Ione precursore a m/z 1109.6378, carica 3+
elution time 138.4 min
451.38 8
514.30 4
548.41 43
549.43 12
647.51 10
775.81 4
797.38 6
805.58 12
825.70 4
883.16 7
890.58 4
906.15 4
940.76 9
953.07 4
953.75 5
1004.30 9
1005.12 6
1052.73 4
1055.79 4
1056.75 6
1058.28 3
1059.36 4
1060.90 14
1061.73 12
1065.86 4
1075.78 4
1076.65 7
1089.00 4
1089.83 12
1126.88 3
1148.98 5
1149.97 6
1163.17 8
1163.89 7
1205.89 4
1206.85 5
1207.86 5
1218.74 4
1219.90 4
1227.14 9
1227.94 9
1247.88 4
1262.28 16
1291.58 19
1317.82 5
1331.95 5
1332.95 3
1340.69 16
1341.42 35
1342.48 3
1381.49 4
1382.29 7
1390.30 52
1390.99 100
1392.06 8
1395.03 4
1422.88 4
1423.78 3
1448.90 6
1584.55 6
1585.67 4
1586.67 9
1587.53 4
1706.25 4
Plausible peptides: {"[TMTpro]-K[TMTpro]VEDVQ[Deamidated]ELVDNELGFQQVVPK[TMTpro]": "85%", "[TMTpro]-K[TMTpro]VEDVQELVDN[Deamidated]ELGFQQVVPK[TMTpro]": "5%"}
The fragments leave the site open.
Modified residues: a TMTpro tag on the N-terminus, a TMTpro tag on K1, deamidation on Q6 and a TMTpro tag on K21 | Formula: C131[13C]21H247N29[15N]6O46 | Theoretical neutral mass: 3325.8591 Da | Mass error: +9.8 ppm | Intensity explained: 39% | Bonds covered: 12 of 20 | From protein: N-acetyltransferase ESCO2 (ESCO2, Q56NI9) | Location: 451-471 | Protein's organism: Homo sapiens | Residues whose order the peaks leave open: K1-V9
Labelled peaks (top candidate):
451.38 → y(1)+
548.41 → y(2)+
549.43 → y(2)+ isotope
647.51 → y(3)+
825.70 → b(9)++
883.16 → b(10)++
1004.30 → b(12)++
1060.90 → b(13)++
1089.83 → b(14)++
1163.17 → b(15)++
1206.85 → y(8)+
1207.86 → y(8)+ isotope
1227.14 → b(16)++
1291.58 → b(17)++
1340.69 → b(18)++
1390.30 → b(19)++
1448.90 → y(10)+

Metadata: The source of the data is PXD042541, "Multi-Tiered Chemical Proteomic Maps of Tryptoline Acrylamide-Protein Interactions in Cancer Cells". The specimen is from Homo sapiens. Sample details: strain: Ramos; material: cells. The digesting enzyme was trypsin. Frag. method: CID. The fragment scans are low resolution (about ±0.5 m/z).